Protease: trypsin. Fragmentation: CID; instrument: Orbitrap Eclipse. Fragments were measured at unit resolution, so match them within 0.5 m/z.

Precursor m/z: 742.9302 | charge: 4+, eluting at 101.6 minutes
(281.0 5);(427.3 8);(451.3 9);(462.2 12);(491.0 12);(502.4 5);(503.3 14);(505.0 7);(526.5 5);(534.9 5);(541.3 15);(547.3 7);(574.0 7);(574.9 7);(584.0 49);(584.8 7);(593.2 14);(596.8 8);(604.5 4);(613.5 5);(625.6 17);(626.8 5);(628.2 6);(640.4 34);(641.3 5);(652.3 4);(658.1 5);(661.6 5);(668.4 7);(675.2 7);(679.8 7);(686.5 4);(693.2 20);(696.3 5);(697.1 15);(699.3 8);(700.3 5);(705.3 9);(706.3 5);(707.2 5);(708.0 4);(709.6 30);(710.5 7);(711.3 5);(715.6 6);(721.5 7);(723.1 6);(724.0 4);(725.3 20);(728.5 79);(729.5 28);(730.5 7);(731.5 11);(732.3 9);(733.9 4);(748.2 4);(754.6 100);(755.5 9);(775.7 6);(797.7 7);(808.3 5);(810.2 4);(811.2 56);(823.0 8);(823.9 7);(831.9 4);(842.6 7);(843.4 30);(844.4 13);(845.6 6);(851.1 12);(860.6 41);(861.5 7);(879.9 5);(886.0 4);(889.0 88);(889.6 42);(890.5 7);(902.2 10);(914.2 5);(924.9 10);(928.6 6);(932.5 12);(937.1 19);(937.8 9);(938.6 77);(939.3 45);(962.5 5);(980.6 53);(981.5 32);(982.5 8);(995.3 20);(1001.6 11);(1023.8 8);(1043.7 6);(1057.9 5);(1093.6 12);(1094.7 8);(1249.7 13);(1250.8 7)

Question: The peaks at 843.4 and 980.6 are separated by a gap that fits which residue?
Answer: The interval measures 137.2 and matches histidine (H), residue mass 137.1.

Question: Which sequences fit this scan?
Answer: (+304.21)-AK(+304.21)DQDILDLVGVLHDPETLLR
ID confidence: very high, 99%

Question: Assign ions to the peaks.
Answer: y4+ 502.4, y6+ 728.5, y7+ 843.4, y8+ 980.6, y8++ 491.0, y9+ 1093.6, y11+ 1249.7, y11++ 625.6, y13++ 731.5, y16++ 902.2, b3++ 462.2, b5++ 584.0, b7++ 697.1, b8++ 754.6, b9++ 811.2, b10++ 860.6, b11++ 889.0, b12++ 938.6, b13++ 995.3, b14+++ 709.6, b20+++ 932.5, y8-H2O+ 962.5, b6++ or y17+++ 640.4, y6+ isotope 729.5, y7+ isotope 844.4, y8+ isotope 981.5, y9+ isotope 1094.7, y11+ isotope 1250.8

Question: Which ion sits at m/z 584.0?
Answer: The peak at m/z 584.0 is the ion b5++, which here means the first 5 residues (AKDQD), charge 2+.

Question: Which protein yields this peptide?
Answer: Porphobilinogen deaminase (HMBS, P08397), residues 226 to 246.